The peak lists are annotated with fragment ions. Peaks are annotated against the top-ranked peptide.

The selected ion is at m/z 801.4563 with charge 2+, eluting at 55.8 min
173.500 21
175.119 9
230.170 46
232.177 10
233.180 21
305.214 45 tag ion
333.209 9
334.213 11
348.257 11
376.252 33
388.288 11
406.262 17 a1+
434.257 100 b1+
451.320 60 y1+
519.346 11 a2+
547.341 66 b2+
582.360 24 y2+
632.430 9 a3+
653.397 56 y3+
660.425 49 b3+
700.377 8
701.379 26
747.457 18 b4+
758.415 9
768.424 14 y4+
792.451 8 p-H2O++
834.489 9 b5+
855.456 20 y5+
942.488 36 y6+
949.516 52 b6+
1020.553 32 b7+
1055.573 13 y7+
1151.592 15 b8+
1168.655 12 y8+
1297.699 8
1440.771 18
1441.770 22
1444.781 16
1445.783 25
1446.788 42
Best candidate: (+304.21)-ELLSSDAMK(+304.21)
Confidence: high
Modified residues: a TMTpro tag on the N-terminus and a TMTpro tag on K9; Error: -0.7 ppm; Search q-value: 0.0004; Protein: Inositol polyphosphate-5-phosphatase A (Inpp5a, D3ZZX1); Species: Rattus norvegicus; Stretches of unproven order: none

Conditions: Source species: Rattus norvegicus. Recorded for this sample: material: whole brain. Peptides were generated by digestion with trypsin. Instrument: Orbitrap Fusion, HCD.